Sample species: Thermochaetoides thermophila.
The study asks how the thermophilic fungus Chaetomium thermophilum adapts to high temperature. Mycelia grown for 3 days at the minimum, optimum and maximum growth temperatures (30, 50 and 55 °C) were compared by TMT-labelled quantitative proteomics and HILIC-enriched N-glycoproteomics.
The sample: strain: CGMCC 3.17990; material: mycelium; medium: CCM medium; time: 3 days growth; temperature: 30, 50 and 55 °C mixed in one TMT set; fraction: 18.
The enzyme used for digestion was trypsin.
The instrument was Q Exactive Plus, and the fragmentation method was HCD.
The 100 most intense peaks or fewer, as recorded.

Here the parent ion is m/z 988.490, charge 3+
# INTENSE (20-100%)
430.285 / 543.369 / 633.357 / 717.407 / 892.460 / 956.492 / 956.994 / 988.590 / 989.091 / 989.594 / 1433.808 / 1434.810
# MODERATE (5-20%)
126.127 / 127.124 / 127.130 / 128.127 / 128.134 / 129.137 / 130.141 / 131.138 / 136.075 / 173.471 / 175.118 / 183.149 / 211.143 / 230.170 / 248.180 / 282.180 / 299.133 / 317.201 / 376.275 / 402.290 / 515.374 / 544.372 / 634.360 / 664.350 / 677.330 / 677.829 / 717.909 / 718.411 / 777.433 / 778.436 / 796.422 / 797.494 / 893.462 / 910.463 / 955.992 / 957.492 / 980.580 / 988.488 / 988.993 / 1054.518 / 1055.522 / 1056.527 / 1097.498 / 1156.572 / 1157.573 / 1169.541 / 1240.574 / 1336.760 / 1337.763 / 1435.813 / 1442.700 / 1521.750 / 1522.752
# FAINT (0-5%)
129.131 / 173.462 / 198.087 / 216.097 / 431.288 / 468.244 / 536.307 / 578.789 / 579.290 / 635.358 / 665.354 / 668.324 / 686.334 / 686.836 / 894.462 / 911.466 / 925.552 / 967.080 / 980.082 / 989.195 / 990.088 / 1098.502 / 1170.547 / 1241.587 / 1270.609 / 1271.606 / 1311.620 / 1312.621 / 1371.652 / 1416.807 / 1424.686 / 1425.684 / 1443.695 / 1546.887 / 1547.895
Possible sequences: {"(+229.16)-FATDIDYTNTAPLAADGSNYPC(+57.02)K(+229.16)": "99%"}
Modifications: a TMT 6/10/11-plex tag on the N-terminus, carbamidomethylation on C22 and a TMT 6/10/11-plex tag on K23
Intensity explained: 36%
Bonds covered: 18 of 22
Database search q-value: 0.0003
Measured neutral mass: 2962.448 Da
Peak identities:
  633.357 y(3)
  892.460 b(6)
  1055.522 b(7)
  230.170 intact tag
  664.350 b(4)
  893.462 b(6) isotope
  634.360 y(3) isotope
  127.130 reporter
  1056.527 b(7) isotope
  988.488 precursor+++
  1054.518 y(7)
  796.422 y(4)
  1156.572 b(8)
  127.124 reporter
  136.075 Imm-Y
  126.127 reporter
  376.275 y(1)
  777.433 b(5)
  131.138 reporter
  130.141 reporter
  282.180 internal APL
  128.134 reporter
  129.137 reporter
  1157.573 b(8) isotope
  1521.750 y(12)
  1169.541 y(8)
  128.127 reporter
  1522.752 y(12) isotope
  1240.574 y(9)
  1442.700 b(11)
  778.436 b(5) isotope
  910.463 y(5)
  1312.621 y(10) isotope
  1425.684 b(11)-NH3
  129.131 reporter
  1241.587 y(9) isotope
  1270.609 b(9)
  665.354 b(4) isotope
  1170.547 y(8) isotope
  468.244 internal PLAAD
  1443.695 b(11) isotope
  635.358 y(3) 2nd isotope
  536.307 y(2)
  1371.652 b(10)
  1311.620 y(10)
  1424.686 y(11)
  894.462 b(6) 2nd isotope
  1271.606 b(9) isotope
  911.466 y(5) isotope